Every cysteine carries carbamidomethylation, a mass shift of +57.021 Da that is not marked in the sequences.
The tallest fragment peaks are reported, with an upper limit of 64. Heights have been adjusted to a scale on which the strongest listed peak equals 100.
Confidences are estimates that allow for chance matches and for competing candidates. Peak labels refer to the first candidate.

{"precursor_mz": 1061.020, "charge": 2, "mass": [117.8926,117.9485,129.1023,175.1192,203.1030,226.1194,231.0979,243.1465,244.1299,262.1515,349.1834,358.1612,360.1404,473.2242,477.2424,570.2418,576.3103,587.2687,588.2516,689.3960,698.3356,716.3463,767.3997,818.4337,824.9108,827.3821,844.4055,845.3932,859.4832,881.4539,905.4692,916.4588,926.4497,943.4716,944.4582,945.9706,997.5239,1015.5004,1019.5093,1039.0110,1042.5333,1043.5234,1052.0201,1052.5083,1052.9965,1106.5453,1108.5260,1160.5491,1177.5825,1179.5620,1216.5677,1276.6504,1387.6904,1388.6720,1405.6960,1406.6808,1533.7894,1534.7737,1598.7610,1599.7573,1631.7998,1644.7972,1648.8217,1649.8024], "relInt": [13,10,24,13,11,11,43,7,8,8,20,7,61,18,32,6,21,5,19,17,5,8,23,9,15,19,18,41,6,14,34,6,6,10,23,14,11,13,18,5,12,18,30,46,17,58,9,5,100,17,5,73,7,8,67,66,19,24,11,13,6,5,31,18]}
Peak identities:
  175.1192 y1 +R
  262.1515 y2 +S
  349.1834 y3 +S
  477.2424 y4 +Q
  576.3103 y5 +V
  689.3960 y6 +L
  818.4337 y7 +E
  905.4692 y8 +S
  1019.5093 y9 +N
  1106.5453 y10 +S
  1177.5825 y11 +A
  1276.6504 y12 +V
  1405.6960 y13 +E
  1533.7894 y14 +K
  767.3997 y14++
  1648.8217 y15 +N(+0.98)
  824.9108 y15++
  881.4539 y16++ +L
  945.9706 y17++ +E
  231.0979 b2 +TE
  360.1404 b3 +E
  473.2242 b4 +L
  588.2516 b5 +N(+0.98)
  716.3463 b6 +K
  845.3932 b7 +E
  944.4582 b8 +V
  1015.5004 b9 +A
  1216.5677 b11 +SN
  1644.7972 b15
  1160.5491 y11-NH3
  1387.6904 y13-H2O
  1388.6720 y13-NH3
  1631.7998 y15-NH3
  570.2418 b5-H2O
  698.3356 b6-H2O
  827.3821 b7-H2O
  926.4497 b8-H2O
  203.1030 a2
  916.4588 a8
  1052.0201 parent-H2O++
  1052.5083 parent-NH3++
  244.1299 int(N(+0.98)K)
  358.1612 int(ELN(+0.98))
Candidate peptides: {"TEELN(+0.98)KEVASNSELVQSSR": "99%"}
Modifications: deamidation on N5
Monoisotopic mass: 2120.0233 Da
Intensity explained: 75%
Backbone bonds with an ion: 17 of 18
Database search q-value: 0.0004
Protein match: Keratin, type I cytoskeletal 16 (KRT16, P08779)
Protein positions: 312-330

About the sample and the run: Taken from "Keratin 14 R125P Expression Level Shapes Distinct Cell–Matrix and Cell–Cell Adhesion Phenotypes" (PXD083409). The analysed material came from Homo sapiens. The sample: material: integrin adhesion complexes from keratinocytes; time: 72 h culture; extract: DTBP-crosslinked integrin adhesion complex isolation, in-gel trypsin digestion. Proteins were subjected to digestion with trypsin. The measurements were made on Q Exactive HF.